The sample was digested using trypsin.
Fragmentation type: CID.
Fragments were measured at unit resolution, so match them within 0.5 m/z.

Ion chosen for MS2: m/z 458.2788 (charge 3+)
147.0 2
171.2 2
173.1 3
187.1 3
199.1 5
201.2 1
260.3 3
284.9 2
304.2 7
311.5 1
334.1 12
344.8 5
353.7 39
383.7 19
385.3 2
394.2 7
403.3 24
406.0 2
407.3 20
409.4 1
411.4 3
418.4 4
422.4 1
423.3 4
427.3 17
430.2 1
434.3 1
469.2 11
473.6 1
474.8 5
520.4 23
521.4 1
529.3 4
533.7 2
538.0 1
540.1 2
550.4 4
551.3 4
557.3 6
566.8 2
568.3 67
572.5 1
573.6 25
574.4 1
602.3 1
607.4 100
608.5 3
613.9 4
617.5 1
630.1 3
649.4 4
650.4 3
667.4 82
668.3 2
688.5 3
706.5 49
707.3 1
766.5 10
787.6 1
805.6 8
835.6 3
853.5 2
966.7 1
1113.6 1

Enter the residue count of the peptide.
Its length is 13 residues.

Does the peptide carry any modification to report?
None to report.

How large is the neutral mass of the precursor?
From (m/z − 1.00728) × 3 we get 1371.815 Da.

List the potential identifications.
SPNGLVVVSIFIK (near certain)

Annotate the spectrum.
260.3 [y2] | 284.9 [b6(2+)] | 304.2 [y5(2+)] | 334.1 [b7(2+)] | 344.8 [y6-H2O(2+)] | 353.7 [y6(2+)] | 383.7 [b8(2+)] | 394.2 [y7-H2O(2+)] | 403.3 [y7(2+)] | 407.3 [y3] | 418.4 [b9-H2O(2+)] | 427.3 [b9(2+)] | 469.2 [b5] | 474.8 [b10-H2O(2+)] | 520.4 [y4] | 521.4 [y4 isotope] | 550.4 [b6-H2O] | 551.3 [b6-NH3] | 557.3 [b11(2+)] | 568.3 [b6] | 607.4 [y5] | 608.5 [y5 isotope] | 613.9 [b12(2+)] | 649.4 [b7-H2O] | 667.4 [b7] | 668.3 [b7 isotope] | 688.5 [y6-H2O] | 706.5 [y6] | 707.3 [y6 isotope] | 766.5 [b8] | 805.6 [y7] | 853.5 [b9] | 1113.6 [b11]

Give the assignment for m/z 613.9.
At m/z 613.9: b12(2+), corresponding to the first 12 residues (SPNGLVVVSIFI), charge 2+.